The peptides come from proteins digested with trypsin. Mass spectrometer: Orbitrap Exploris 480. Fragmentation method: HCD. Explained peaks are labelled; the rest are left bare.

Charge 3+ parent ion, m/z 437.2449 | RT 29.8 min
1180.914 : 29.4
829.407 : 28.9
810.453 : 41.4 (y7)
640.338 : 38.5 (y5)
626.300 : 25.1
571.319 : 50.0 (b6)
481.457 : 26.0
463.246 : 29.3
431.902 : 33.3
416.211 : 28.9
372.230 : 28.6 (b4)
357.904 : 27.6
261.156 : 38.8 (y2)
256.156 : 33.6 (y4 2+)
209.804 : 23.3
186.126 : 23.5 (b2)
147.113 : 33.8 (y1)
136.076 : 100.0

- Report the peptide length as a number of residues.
  12 residues long.

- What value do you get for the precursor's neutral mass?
  The expression (m/z − 1.00728) × 3 evaluates to 1308.713 Da.

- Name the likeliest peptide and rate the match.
    KGVSQAVEHINK - 0.99

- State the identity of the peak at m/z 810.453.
  The peak at m/z 810.453 is assigned to y7, which represents the last 7 residues (AVEHINK), charge 1+.

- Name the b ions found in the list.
  b2, b4 and b6.

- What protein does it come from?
  Alpha-enolase (Eno1, P17182), residues 60 to 71; it is shared, with other genes numbering 1.

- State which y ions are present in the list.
  y1, y2, y4, y5 and y7.